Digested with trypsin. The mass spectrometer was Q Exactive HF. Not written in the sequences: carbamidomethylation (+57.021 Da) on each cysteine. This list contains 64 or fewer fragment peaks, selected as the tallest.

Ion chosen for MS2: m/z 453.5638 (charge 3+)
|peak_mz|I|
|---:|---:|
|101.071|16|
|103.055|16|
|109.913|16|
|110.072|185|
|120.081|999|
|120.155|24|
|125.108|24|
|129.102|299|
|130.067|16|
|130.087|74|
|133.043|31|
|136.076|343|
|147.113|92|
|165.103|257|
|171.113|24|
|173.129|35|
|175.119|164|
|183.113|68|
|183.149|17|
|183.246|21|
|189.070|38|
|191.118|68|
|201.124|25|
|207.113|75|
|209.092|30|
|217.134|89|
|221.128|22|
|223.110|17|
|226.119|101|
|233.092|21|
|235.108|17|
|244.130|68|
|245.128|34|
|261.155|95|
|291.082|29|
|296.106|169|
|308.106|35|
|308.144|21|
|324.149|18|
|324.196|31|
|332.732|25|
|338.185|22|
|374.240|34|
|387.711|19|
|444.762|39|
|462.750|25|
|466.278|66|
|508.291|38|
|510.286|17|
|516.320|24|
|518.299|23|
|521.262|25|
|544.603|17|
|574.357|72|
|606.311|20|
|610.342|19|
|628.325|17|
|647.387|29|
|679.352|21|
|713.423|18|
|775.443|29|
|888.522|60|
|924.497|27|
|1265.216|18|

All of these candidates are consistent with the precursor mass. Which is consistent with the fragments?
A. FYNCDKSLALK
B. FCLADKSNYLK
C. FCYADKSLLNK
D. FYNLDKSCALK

(C)

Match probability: 0.99
Ions assigned: 147.11 y1, 261.16 y2, 374.24 y3, 574.36 y5, 888.52 y8, 444.76 y8++, 606.31 y10++, 308.11 b2, 129.10 y1-H2O, 130.09 y1-NH3, 244.13 y2-NH3, 173.13 internal SL-CO, 183.11 internal SL-H2O, 201.12 internal SL, 207.11 internal YA-CO, 235.11 internal YA, 120.08 immonium F, 133.04 immonium C(cam), 136.08 immonium Y